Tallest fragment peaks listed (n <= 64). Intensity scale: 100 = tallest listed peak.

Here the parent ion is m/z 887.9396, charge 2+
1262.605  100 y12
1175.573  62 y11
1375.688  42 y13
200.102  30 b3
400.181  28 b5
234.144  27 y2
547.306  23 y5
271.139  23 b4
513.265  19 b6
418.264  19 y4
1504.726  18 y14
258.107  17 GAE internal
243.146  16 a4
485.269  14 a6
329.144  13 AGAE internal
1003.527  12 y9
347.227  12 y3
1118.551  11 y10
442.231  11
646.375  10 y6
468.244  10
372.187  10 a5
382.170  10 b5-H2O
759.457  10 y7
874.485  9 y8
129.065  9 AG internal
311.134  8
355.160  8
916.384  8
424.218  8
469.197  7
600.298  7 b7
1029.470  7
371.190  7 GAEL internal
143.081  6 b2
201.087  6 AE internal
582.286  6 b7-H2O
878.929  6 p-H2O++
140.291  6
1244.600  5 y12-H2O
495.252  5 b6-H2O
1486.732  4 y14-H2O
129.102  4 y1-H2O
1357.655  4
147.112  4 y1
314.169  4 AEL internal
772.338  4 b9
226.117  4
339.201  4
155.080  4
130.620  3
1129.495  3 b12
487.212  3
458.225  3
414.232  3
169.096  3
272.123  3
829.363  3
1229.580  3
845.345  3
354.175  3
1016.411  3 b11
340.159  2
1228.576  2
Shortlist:
#1 AAGAELSGDEDLVEAISK	0.99
Mods: none | Formula: C74H123N19O31 | Calculated mass: 1773.8632 Da | Mass error: +0.8 ppm | Explained intensity: 84% | Bond coverage: 16 of 17 | Measured neutral mass: 1773.865 Da | Residues the ladder does not order: none

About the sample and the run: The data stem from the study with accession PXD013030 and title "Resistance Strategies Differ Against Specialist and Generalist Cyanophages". Conditions of this sample: organism: Synechococcus; treatment: cyanophage infection. The enzyme used for digestion was trypsin. The mass spectrometer used was Q Exactive, with HCD as the fragmentation method.